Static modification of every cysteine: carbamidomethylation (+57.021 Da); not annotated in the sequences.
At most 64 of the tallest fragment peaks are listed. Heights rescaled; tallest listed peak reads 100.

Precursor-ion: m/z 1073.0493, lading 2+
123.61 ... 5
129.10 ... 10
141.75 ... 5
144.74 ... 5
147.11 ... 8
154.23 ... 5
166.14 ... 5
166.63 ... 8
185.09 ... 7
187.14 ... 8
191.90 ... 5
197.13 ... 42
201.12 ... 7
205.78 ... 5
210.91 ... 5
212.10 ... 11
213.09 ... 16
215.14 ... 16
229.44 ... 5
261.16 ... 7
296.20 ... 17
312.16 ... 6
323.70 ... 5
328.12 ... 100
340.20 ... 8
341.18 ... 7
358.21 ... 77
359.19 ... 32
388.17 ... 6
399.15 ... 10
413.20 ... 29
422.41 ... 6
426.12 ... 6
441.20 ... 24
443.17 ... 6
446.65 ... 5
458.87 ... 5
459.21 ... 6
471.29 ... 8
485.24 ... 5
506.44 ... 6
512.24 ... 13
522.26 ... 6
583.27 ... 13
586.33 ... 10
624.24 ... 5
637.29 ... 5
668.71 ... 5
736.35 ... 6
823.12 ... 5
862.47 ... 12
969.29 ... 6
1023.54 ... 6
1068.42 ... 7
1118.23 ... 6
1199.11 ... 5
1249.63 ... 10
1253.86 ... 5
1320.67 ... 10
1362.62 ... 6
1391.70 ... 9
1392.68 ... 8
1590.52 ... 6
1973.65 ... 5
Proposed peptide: LTVPDDIAANCIYLN[+0.9840]IPNK
Conf.: 99%
Modifications: deamidation on N15
Formula: C95H153N23O31S
Precursor mass error: +0.8 ppm
Backbone bonds with an ion: 10 of 18
Protein: N(G),N(G)-dimethylarginine dimethylaminohydrolase 1 (DDAH1, O94760)
Location: 212-230
Measured neutral mass: 2144.084 Da
Order not shown by the fragments: L1-T2, V3-I7, N10-I12, Y13-L14
Annotation: y1-H2O at 129.10; y1 at 147.11; a2 at 187.14; b2-H2O at 197.13; b2 at 215.14; y2 at 261.16; b3-H2O at 296.20; internal-VPD at 312.16; internal-PDD at 328.12; y3-H2O at 340.20; y3-NH3 at 341.18; y3 at 358.21; internal-NCI at 388.17; internal-TVPD at 413.20; internal-PDDI at 441.20; internal-ANCI at 459.21; y4 at 471.29; internal-PDDIA at 512.24; internal-PDDIAA at 583.27; y5 at 586.33; y7 at 862.47; y10 at 1249.63; y11 at 1320.67; y12 at 1391.70

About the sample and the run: This one is from Homo sapiens. Experimental condition: clinical group: histologically normal; time: adult; material: retina; extract: SDS-PAGE gel protein fractionation; method: gel fractionation, LTQ Orbitrap Velos; fraction: 19. enzyme=trypsin. The method of fragmentation was HCD.